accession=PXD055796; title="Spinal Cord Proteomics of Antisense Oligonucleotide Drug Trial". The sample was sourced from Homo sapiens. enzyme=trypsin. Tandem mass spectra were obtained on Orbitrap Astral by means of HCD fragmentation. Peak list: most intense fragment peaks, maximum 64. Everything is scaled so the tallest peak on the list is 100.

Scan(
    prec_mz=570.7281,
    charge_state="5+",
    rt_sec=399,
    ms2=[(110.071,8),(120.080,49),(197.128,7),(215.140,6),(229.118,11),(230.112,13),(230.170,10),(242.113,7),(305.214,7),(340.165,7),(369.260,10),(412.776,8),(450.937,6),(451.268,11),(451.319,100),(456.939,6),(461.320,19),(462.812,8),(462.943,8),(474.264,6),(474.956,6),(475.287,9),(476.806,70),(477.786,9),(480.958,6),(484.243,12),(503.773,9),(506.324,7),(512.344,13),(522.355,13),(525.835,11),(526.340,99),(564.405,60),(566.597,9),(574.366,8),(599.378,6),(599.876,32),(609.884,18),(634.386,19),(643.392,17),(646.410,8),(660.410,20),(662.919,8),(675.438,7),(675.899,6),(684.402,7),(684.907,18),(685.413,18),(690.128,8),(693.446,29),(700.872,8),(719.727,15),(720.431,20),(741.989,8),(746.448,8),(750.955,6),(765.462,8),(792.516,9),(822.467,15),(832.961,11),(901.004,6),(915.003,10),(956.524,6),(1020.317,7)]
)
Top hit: (tmtpro)-K(tmtpro)SQVFSTAADGQTQVEIK(tmtpro)
Certainty: very high
Modified residues: a TMTpro tag on the N-terminus, a TMTpro tag on K1 and a TMTpro tag on K18 | Formula: C107[13C]21H212N26[15N]6O39 | Theoretical neutral mass: 2848.6116 Da | Precursor mass error: -2.6 ppm | Explained intensity: 62% | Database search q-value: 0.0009 | Protein's organism: Homo sapiens | Residues whose order the peaks leave open: T7-D10, G11-Q12, T13-Q14
What each peak is: 120.080 imm F; 229.118 VE internal; 230.112 QT internal; 305.214 intact tag; 369.260 b1^2; 412.776 b2^2; 451.319 y1; 476.806 b3^2; 526.340 b4^2; 564.405 y2; 599.876 b5^2; 634.386 b6-H2O^2; 643.392 b6^2; 675.438 y3-H2O; 684.907 b7-H2O^2; 685.413 b7-NH3^2; 693.446 y3; 720.431 b8-H2O^2; 792.516 y4; 822.467 b10^2; 915.003 b12^2; 956.524 b13-H2O^2